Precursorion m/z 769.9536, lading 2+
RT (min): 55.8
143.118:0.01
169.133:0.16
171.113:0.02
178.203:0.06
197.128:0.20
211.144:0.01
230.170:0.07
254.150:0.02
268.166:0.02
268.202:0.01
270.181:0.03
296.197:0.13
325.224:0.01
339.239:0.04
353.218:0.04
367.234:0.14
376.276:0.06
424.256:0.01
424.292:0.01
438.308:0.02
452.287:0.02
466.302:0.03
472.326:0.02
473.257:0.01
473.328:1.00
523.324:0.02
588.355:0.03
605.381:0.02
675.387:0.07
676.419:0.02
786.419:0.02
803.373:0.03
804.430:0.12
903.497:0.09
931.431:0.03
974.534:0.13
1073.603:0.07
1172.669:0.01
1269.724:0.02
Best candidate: VGIPVVAVESDPK[TMT6plex]
Posterior probability: 0.99
Mods: a TMT 6/10/11-plex tag on K13
Precursor mass error: +0.5 ppm
Bond coverage: 10 of 12
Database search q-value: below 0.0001
From protein: Peroxisomal bifunctional enzyme (Ehhadh, Q9DBM2)
Position in protein: 317-329
Taxon: Mus musculus
Precursor neutral mass: 1537.893 Da
Stretches of unproven order: V1-I3
Explained peaks:
- y(1), 376.276
- y(2), 473.328
- y(3), 588.355
- y(4), 675.387
- y(5), 804.430
- y(6), 903.497
- y(7), 974.534
- y(8), 1073.603
- y(9), 1172.669
- y(10), 1269.724
- b(3), 270.181
- b(4), 367.234
- b(5), 466.302
- y(5)-H2O, 786.419
- a(4), 339.239
- a(5), 438.308
- GI-CO internal, 143.118
- PV-CO internal, 169.133
- GI internal, 171.113
- PV internal, 197.128
- IP internal, 211.144
- GIP internal, 268.166
- PVV internal, 296.197
- tag ion, 230.170

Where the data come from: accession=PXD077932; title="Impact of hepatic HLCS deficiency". Sample species: Mus musculus. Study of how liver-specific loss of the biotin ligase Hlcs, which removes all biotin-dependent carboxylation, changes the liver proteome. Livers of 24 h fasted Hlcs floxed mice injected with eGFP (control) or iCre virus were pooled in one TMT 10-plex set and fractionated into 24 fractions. Proteolysis was carried out with trypsin. MS instrument: Orbitrap Fusion Lumos | fragmentation: HCD.